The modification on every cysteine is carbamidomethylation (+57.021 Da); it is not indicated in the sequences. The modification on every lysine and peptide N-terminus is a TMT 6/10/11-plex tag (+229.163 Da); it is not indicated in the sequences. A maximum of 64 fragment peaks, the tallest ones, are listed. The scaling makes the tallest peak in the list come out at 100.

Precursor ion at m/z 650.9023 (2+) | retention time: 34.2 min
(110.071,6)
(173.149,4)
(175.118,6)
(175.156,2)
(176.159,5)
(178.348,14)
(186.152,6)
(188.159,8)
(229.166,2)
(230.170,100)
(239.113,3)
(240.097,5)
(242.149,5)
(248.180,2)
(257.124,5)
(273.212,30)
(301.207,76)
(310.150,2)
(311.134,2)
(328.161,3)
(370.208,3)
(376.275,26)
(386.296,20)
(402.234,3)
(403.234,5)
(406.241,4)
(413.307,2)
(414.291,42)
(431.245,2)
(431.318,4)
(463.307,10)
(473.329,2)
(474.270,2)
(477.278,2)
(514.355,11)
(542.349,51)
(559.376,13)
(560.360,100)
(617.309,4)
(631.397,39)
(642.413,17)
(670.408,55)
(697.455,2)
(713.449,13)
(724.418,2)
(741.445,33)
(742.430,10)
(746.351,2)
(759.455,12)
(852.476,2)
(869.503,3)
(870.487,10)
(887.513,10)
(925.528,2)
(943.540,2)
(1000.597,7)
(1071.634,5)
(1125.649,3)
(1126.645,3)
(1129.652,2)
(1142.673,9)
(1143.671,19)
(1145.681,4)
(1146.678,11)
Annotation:
230.17: cleaved tag
242.15: internal-IQ
257.12: internal-QQ
273.21: a1
301.21: b1
328.16: internal-QQA
370.21: internal-IQQ
376.28: y1
386.30: a2
414.29: b2
463.31: y2
514.36: a3
542.35: b3
560.36: y3
631.40: y4
642.41: a4
670.41: b4
713.45: a5
724.42: b5-NH3
741.45: b5
742.43: y5-NH3
759.46: y5
869.50: y6-H2O
870.49: y6-NH3
887.51: y6
925.53: b7
1000.60: y7
Putative peptide: AIQQAPSK - very strong
Molecular formula: C52[13C]8H103N13[15N]2O16
Precursor error: -1.2 ppm
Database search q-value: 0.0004
Cleavage: one end was not made by the enzyme

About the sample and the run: Organisms in this study: Homo sapiens and Mus musculus. Proteins were proteolysed with trypsin. How were the spectra acquired? On LTQ Orbitrap, using HCD.